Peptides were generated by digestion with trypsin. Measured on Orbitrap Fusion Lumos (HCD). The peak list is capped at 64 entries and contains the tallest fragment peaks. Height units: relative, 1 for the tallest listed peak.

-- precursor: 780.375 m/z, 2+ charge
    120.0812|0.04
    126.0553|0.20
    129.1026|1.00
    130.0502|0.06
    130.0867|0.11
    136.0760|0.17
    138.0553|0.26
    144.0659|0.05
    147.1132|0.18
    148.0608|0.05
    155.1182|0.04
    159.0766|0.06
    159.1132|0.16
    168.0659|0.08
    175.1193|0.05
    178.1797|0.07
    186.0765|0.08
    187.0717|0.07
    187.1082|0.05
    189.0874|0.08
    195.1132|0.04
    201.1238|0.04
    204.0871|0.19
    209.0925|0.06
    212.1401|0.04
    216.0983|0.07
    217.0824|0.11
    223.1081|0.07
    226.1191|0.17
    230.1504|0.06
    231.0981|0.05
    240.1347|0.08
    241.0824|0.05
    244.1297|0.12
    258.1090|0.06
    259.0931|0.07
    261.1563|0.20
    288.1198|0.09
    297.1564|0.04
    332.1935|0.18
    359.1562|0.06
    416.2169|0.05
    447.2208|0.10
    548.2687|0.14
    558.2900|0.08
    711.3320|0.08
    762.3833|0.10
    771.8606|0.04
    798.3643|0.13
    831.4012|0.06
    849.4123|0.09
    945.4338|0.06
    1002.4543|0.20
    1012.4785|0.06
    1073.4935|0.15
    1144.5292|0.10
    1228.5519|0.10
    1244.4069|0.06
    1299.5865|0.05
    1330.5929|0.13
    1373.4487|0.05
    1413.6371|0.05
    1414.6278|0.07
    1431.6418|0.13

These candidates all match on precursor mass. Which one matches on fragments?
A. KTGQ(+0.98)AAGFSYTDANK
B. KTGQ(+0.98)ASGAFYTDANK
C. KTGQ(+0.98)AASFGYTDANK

(A)

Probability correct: 0.95
Peaks accounted for:
immonium F	120.0812
y1-18	129.1026
y1-17	130.0867
immonium Y	136.0760
y1	147.1132
int TG	159.0766
int GQ(+0.98)	187.0717
int TD-28	189.0874
b2-18	212.1401
int TD	217.0824
b2	230.1504
y2-17	244.1297
int GQ(+0.98)A	258.1090
y2	261.1563
int TGQ(+0.98)	288.1198
y3	332.1935
int TGQ(+0.98)A	359.1562
b4	416.2169
y4	447.2208
y5	548.2687
b6	558.2900
y6	711.3320
b8	762.3833
prec-17^2+	771.8606
y7	798.3643
b9-18	831.4012
b9	849.4123
y8	945.4338
y9	1002.4543
b10	1012.4785
y10	1073.4935
y11	1144.5292
b12	1228.5519
b13	1299.5865
y13	1330.5929
b14	1413.6371
y14-17	1414.6278
y14	1431.6418